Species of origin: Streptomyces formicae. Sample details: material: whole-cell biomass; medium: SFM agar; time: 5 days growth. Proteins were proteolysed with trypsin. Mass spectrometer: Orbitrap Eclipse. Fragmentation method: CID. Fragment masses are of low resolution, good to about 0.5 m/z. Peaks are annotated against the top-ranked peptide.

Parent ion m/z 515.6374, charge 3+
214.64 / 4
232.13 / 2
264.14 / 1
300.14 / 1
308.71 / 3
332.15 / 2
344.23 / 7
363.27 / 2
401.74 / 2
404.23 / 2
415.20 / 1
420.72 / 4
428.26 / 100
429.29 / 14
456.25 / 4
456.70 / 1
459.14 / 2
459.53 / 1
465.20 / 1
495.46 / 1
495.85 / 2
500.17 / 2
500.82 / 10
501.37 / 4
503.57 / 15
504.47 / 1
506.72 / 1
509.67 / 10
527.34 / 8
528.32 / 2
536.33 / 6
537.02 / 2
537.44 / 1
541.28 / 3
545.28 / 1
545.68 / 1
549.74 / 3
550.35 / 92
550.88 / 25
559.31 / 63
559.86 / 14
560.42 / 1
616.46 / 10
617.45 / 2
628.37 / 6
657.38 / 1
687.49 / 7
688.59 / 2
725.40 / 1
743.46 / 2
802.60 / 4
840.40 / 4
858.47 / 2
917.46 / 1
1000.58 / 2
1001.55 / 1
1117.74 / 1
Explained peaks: {"428.26": "y(4)", "550.35": "b(8)-H2O 2+", "559.31": "b(8) 2+", "429.29": "y(4) isotope", "500.82": "b(7)-H2O 2+", "616.46": "b(3)", "527.34": "y(5)", "344.23": "b(4) 2+", "687.49": "b(4)", "628.37": "y(6)", "420.72": "y(8)-H2O 2+", "802.60": "b(5)", "840.40": "y(8)-H2O", "214.64": "y(4) 2+", "456.25": "y(9)-H2O 2+", "308.71": "b(3) 2+", "459.14": "b(6) 2+", "858.47": "y(8)", "743.46": "y(7)", "363.27": "y(7)-H2O 2+", "528.32": "y(5) isotope", "617.45": "b(3) isotope", "688.59": "b(4) isotope"}
Top candidate: [TMTpro]-VVLADDTVPVGR
Match confidence: 0.99
Modified residues: a TMTpro tag on the N-terminus
Calculated monoisotopic mass: 1543.8894 Da
Mass error: +0.6 ppm
Share of listed intensity explained: 76%
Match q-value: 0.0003
Protein match: Molybdenum ABC transporter, periplasmic molybdenum-binding protein ModA (KY5_2512c, A0A291Q6W7)
Position in protein: 150-161
Measured neutral mass: 1543.890 Da
Order not shown by the fragments: V1-L3, P9-R12